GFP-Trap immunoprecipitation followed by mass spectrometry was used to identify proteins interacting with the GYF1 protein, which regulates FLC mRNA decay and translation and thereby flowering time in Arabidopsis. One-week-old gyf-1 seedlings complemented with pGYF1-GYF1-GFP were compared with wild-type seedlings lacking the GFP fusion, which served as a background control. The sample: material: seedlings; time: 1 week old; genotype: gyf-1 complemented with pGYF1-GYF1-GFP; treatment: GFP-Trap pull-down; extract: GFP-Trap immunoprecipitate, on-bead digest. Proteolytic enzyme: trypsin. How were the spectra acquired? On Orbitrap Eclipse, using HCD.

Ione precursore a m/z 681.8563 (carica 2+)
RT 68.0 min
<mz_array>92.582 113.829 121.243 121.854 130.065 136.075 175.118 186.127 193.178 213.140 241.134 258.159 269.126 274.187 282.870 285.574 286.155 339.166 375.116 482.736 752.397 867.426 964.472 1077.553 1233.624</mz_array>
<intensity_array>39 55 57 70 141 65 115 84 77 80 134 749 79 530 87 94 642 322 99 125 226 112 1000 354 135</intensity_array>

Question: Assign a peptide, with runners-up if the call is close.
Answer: WVLPDSYLDVR
Estimated confidence: confident

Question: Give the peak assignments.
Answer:
m/z 964.472: y8
m/z 258.159: a2
m/z 286.155: b2
m/z 274.187: y2
m/z 1077.553: y9
m/z 752.397: y6
m/z 482.736: y8++
m/z 175.118: y1
m/z 867.426: y7
m/z 136.075: immonium Y

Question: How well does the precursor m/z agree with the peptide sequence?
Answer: Calculated m/z: 681.8563; error: +0.1 ppm.

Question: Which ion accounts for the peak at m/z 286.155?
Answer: At m/z 286.155 the ion is b2, which denotes the first 2 residues (WV), charge 1+.

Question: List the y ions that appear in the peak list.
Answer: y1, y2, y6, y7, y8 and y9.

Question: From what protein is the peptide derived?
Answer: Multiple organellar RNA editing factor 8, chloroplastic/mitochondrial (MORF8, Q9LKA5), residues 169 to 179; the same sequence is also encoded elsewhere (other genes: 3).